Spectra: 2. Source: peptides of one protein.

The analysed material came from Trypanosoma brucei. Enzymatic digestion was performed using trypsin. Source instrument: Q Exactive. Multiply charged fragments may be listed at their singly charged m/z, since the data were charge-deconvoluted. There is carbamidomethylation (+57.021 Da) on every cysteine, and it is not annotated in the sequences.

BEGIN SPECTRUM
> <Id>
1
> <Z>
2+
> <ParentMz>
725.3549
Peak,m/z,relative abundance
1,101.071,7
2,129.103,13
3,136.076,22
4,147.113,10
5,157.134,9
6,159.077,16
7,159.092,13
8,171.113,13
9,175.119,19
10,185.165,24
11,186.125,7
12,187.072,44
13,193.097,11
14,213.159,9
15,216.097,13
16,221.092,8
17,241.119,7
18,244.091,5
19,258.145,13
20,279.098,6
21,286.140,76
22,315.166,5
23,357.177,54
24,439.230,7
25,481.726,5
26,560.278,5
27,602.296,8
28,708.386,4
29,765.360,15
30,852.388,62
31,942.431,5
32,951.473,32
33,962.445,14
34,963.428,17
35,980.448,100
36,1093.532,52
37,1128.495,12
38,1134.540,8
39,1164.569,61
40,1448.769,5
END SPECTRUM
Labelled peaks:
101.07: imm. Q
136.08: imm. Y
159.08: a2
171.11: internal AV
175.12: y1
187.07: b2
216.10: internal QS
258.15: a3
286.14: b3
357.18: b4
439.23: y3
481.73: y7-H2O++
602.30: y4
765.36: y5
852.39: y6
962.45: y7-H2O
963.43: y7-NH3
980.45: y7
1093.53: y8
1164.57: y9
Match: DAVAIQSYYTYR
Probability: 99%

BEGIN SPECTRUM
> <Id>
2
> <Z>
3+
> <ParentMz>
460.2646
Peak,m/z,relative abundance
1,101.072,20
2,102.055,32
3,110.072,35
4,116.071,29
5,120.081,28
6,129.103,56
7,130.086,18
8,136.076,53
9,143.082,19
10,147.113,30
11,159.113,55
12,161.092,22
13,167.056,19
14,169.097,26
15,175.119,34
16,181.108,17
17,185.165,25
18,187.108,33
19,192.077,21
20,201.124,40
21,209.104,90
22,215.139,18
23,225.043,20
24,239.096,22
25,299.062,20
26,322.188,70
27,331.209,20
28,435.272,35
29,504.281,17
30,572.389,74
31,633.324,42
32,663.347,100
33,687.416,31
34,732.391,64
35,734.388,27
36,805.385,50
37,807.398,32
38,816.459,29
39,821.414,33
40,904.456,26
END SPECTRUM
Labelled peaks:
101.07: imm. Q
102.06: imm. E
110.07: imm. H
129.10: y1-H2O
130.09: y1-NH3
147.11: y1
181.11: a2
209.10: b2
322.19: b3
435.27: b4
572.39: y5
687.42: y6
807.40: b7
816.46: y7
Match: AHILQEDIGVRK
Probability: 99%

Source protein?
Paraflagellar rod protein (Tb03.5L5.480, Q580U4).